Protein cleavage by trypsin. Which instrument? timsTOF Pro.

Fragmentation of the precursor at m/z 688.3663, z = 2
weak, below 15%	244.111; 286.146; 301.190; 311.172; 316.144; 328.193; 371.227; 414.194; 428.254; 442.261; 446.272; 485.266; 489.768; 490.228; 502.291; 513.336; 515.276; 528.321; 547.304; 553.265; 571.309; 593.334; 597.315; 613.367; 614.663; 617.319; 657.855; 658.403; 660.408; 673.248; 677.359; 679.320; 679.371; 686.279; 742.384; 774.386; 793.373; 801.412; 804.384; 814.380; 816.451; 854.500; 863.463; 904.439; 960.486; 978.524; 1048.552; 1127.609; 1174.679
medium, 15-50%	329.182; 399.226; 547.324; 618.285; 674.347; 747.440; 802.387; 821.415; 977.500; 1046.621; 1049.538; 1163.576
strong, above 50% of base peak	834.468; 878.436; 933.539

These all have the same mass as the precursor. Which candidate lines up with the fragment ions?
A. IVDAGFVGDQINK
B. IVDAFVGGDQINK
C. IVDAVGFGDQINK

IVDAVGFGDQINK, labeled C. Matches among the b and y ions: 8 for A, 8 for B and 10 for C.

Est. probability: 99%
Assigned peaks: 502.291 is y4+, 617.319 is y5+ +D, 674.347 is y6+ +G, 821.415 is y7+ +F, 878.436 is y8+ +G, 977.500 is y9+ +V, 1048.552 is y10+ +A, 1163.576 is y11+ +D, 328.193 is b3+ +IVD, 399.226 is b4+ +A, 485.266 is y4-NH3+, 804.384 is y7-NH3+, 960.486 is y9-NH3+, 371.227 is a4+, 679.371 is precursor-H2O++